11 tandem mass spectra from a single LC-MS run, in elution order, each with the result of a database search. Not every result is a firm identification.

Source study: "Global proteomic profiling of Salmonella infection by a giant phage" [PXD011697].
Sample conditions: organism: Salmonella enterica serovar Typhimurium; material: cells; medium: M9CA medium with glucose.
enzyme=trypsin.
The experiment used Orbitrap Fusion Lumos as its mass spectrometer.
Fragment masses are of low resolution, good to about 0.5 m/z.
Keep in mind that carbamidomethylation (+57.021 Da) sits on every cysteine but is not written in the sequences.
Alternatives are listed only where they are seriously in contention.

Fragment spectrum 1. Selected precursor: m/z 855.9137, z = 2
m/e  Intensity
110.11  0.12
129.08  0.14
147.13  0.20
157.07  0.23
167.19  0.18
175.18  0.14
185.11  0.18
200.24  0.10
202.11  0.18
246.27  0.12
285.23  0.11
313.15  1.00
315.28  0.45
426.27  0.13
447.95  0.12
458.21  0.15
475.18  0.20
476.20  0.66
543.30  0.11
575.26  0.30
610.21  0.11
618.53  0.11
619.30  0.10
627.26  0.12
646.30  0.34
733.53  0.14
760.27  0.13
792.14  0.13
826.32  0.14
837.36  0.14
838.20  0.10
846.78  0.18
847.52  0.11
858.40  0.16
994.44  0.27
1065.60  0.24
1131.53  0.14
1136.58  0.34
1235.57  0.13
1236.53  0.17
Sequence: (ac)-AAQYVAAHPGEVCPAK [90%]
Formula: C75H115N21O23S
Precursor error: -3.9 ppm
Peak annotations: 147.13 is y1, 315.28 is y3, 475.18 is y4, 760.27 is y7, 994.44 is y9, 1065.60 is y10, 1136.58 is y11, 1235.57 is y12, 618.53 is y12++, 185.11 is b2, 313.15 is b3, 476.20 is b4, 575.26 is b5, 646.30 is b6, 1236.53 is b12, 129.08 is y1-H2O, 167.19 is b2-H2O, 837.36 is b8-NH3, 157.07 is a2, 285.23 is a3, 458.21 is b4-H2O or y4-NH3, 846.78 is precursor-H2O++, 110.11 is imm H

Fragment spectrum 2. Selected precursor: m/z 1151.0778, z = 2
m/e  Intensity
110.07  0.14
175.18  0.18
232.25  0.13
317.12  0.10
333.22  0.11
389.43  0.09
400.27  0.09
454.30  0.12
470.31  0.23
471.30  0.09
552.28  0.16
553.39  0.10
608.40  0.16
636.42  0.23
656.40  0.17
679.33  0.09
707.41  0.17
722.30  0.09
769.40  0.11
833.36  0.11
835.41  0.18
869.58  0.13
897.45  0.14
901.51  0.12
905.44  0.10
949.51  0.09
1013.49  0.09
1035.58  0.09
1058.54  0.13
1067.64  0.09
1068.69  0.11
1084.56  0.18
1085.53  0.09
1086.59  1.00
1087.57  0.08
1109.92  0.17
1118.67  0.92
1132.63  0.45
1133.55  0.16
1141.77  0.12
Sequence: ITQGVHAQGGHM(ox)AVQLWHTGR via the M+1 peak [99%]
Formula: C99H154N34O28S
Peak annotations: 175.18 is y1, 232.25 is y2, 333.22 is y3, 470.31 is y4, 656.40 is y5, 769.40 is y6, 897.45 is y7, 1067.64 is y9, 901.51 is y16++, 400.27 is b4, 636.42 is b6, 707.41 is b7, 835.41 is b8, 949.51 is b10, 1086.59 is b11, 608.40 is a6, 679.33 is a7, 1058.54 is a11, 1141.77 is precursor-H2O++, 110.07 is imm H, 1087.57 is b11 isotope

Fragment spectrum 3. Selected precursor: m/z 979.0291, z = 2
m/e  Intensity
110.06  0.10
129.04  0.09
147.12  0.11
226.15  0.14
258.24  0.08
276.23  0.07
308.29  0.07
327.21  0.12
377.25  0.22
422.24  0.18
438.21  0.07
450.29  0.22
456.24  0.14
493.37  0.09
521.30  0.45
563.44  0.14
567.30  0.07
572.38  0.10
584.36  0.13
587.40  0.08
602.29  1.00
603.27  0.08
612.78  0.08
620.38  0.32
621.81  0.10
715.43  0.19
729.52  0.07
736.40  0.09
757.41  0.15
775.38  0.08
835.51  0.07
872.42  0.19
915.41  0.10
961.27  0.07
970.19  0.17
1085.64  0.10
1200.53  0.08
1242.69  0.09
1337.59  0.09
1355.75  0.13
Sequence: VAAAHAVHN(deam)GLTVLPQTEK [99%]
Formula: C86H141N25O27
Precursor error: +0.4 ppm
Peak annotations: 147.12 is y1, 276.23 is y2, 377.25 is y3, 602.29 is y5, 715.43 is y6, 915.41 is y8, 1085.64 is y10, 1200.53 is y11, 450.29 is b5, 521.30 is b6, 620.38 is b7, 757.41 is b8, 872.42 is b9, 572.38 is b12++, 1242.69 is b13, 621.81 is b13++, 1355.75 is b14, 129.04 is y1-H2O, 258.24 is y2-H2O, 584.36 is y5-H2O, 422.24 is a5, 493.37 is a6, 729.52 is a8, 1337.59 is y12 or b14-H2O, 970.19 is precursor-H2O++, 110.06 is imm H, 603.27 is y5 isotope

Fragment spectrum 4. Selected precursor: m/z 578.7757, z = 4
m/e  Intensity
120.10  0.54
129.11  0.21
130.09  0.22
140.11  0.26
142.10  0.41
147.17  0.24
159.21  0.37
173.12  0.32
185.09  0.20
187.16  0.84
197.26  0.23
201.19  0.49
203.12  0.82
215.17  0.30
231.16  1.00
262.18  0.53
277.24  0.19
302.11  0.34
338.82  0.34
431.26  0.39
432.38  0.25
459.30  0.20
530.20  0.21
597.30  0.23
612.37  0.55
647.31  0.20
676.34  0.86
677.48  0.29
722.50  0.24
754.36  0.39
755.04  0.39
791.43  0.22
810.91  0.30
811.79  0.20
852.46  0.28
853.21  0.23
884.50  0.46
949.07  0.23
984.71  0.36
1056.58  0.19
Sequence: ITEAEFLWQHHQDPM(ox)AVDK via the M+1 peak [99%]
Formula: C103H151N27O32S
Peak annotations: 147.17 is y1, 262.18 is y2, 676.34 is y6, 338.82 is y6++, 791.43 is y7, 1056.58 is y9, 597.30 is y10++, 754.36 is y12++, 810.91 is y13++, 884.50 is y14++, 949.07 is y15++, 984.71 is y16++, 215.17 is b2, 722.50 is b18+++, 129.11 is y1-H2O, 130.09 is y1-NH3, 197.26 is b2-H2O, 187.16 is a2, 120.10 is imm F, 159.21 is imm W, 677.48 is y6 isotope

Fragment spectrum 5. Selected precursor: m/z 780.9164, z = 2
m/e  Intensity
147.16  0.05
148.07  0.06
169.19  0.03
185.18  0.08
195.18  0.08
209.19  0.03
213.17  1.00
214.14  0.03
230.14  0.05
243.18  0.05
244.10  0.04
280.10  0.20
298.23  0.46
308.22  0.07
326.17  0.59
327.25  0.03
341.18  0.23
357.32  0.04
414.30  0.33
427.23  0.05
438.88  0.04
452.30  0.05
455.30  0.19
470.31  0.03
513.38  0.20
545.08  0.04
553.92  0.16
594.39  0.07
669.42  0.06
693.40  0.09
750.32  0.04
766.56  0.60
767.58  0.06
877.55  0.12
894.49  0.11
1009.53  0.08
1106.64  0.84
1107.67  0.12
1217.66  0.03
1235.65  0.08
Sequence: (+26)-EGIEPDQPGVVGPIK [85%]; other [15%]
Precursor error: -0.8 ppm
Peak annotations: 147.16 is y1, 357.32 is y3, 414.30 is y4, 513.38 is y5, 669.42 is y7, 766.56 is y8, 894.49 is y9, 1009.53 is y10, 1106.64 is y11, 553.92 is y11++, 1235.65 is y12, 213.17 is b2, 326.17 is b3, 455.30 is b4, 243.18 is y2-NH3, 594.39 is y6-H2O, 877.55 is y9-NH3, 1217.66 is y12-H2O, 195.18 is b2-H2O, 308.22 is b3-H2O, 185.18 is a2, 298.23 is a3, 427.23 is a4, 767.58 is y8 isotope, 1107.67 is y11 isotope

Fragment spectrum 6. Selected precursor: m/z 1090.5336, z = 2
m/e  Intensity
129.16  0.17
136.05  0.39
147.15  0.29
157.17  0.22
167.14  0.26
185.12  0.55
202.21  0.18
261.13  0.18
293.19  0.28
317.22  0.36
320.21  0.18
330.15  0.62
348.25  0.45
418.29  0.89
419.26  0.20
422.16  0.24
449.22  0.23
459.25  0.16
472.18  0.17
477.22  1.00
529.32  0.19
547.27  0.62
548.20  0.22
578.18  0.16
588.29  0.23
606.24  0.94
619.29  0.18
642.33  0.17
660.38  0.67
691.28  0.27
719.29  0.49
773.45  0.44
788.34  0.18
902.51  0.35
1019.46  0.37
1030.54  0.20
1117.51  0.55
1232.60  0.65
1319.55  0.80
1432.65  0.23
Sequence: AAPSYEELSS(fo)SQELLETGIK [70%]; AAPSYEELSSS(fo)QELLETGIK [10%]; AAPSYEELS(fo)SSQELLETGIK [5%]
The fragments leave the site open.
Peak annotations for the first candidate: 147.15 is y1, 317.22 is y3, 418.29 is y4, 547.27 is y5, 660.38 is y6, 773.45 is y7, 902.51 is y8, 1030.54 is y9, 1117.51 is y10, 1232.60 is y11, 1319.55 is y12, 1432.65 is y13, 1019.46 is y18++, 619.29 is b6, 129.16 is y1-H2O, 529.32 is y5-H2O, 642.33 is y6-H2O, 472.18 is b5-H2O, 136.05 is imm Y, 419.26 is y4 isotope, 548.20 is y5 isotope

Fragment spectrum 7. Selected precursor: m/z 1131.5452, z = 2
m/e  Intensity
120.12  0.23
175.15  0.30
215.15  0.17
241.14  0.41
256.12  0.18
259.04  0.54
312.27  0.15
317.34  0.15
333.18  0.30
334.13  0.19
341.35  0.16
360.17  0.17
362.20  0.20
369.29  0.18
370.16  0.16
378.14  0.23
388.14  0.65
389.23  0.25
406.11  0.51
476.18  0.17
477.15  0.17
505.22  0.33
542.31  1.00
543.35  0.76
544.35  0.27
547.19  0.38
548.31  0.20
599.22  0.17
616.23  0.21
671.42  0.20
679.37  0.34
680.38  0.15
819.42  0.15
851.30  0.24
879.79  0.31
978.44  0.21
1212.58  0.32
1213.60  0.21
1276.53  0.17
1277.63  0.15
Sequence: (ac)-DTFVGPTLIAYSM(ox)EHPGAAAR [85%]; other [15%]
Formula: C100H152N26O32S
Precursor error: -1.2 ppm
Peak annotations: 175.15 is y1, 317.34 is y3, 542.31 is y6, 679.37 is y7, 1276.53 is y12, 879.79 is y17++, 259.04 is b2, 406.11 is b3, 505.22 is b4, 241.14 is b2-H2O, 378.14 is a3, 388.14 is y4 or b3-H2O, 120.12 is imm F, 680.38 is y7 isotope, 1277.63 is y12 isotope

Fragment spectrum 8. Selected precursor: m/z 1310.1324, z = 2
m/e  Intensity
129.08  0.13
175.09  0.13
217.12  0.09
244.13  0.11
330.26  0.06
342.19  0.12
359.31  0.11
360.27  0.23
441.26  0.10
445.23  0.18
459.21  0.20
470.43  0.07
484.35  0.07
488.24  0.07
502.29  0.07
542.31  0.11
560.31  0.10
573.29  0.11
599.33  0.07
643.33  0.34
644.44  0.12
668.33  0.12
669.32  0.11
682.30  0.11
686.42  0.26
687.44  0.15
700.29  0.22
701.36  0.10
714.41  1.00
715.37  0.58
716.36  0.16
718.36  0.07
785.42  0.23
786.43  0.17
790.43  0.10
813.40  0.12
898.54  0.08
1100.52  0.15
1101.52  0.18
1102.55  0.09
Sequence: TDLDKLVIEM(ox)ETN(deam)GTIDPEEAIR [40%]; other [60%]
Peak annotations: 175.09 is y1, 359.31 is y3, 488.24 is y4, 714.41 is y6, 1100.52 is y10, 217.12 is b2, 330.26 is b3, 445.23 is b4, 573.29 is b5, 686.42 is b6, 785.42 is b7, 898.54 is b8, 342.19 is y3-NH3, 470.43 is y4-H2O, 668.33 is b6-H2O, 643.33 is b11-H2O++, 687.44 is b6 isotope, 715.37 is y6 isotope

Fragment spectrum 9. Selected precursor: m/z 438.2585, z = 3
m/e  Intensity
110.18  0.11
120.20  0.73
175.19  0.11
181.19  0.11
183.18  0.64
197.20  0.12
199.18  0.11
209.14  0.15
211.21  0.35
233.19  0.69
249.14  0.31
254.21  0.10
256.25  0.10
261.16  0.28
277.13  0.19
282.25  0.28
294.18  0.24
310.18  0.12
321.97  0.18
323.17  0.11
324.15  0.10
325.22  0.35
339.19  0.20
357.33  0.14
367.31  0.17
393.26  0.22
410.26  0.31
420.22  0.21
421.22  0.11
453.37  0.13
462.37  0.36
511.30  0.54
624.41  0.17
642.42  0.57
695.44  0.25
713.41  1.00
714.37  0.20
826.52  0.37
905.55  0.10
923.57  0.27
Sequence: IFEPLALTT(-h2o)GIR [55%]; IFEPLALT(-h2o)TGIR [25%]; other [20%]
The fragments leave the site open.
Peak annotations for the first candidate: 175.19 is y1, 642.42 is y6, 321.97 is y6++, 713.41 is y7, 357.33 is y7++, 826.52 is y8, 923.57 is y9, 462.37 is y9++, 261.16 is b2, 410.26 is y4-H2O, 511.30 is y5-H2O, 624.41 is y6-H2O, 695.44 is y7-H2O, 905.55 is y9-H2O, 453.37 is y9-H2O++, 233.19 is a2, 120.20 is imm F, 714.37 is y7 isotope

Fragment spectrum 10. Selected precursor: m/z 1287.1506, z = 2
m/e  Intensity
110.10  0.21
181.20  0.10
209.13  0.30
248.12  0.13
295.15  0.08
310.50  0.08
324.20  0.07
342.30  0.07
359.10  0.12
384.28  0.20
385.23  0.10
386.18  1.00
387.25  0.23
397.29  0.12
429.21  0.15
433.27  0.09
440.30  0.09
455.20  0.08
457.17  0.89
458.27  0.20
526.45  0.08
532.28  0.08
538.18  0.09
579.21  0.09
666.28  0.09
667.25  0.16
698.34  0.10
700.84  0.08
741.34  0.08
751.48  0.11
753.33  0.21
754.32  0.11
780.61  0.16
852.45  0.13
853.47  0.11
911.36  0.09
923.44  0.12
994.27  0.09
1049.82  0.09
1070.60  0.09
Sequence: TFHAPLIMGTPGLELAAVSSSDETK via the M+1 peak [99%]
Formula: C113H182N28O38S
Peak annotations: 248.12 is y2, 579.21 is y5, 666.28 is y6, 753.33 is y7, 852.45 is y8, 923.44 is y9, 386.18 is b3, 457.17 is b4, 667.25 is b6, 911.36 is b8, 359.10 is y3-H2O, 429.21 is a4, 526.45 is a5, 110.10 is imm H, 387.25 is b3 isotope, 458.27 is b4 isotope, 754.32 is y7 isotope

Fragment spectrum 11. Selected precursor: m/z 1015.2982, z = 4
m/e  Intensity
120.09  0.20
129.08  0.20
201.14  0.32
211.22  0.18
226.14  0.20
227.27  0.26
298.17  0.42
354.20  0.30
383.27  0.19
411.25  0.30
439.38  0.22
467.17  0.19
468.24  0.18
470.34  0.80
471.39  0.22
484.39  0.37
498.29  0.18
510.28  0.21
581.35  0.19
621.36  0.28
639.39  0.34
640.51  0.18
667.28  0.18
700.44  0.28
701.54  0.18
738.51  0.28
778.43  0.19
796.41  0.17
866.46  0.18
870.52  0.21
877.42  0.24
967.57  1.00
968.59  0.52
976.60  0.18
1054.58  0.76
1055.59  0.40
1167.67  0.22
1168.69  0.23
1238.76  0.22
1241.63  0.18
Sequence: unknown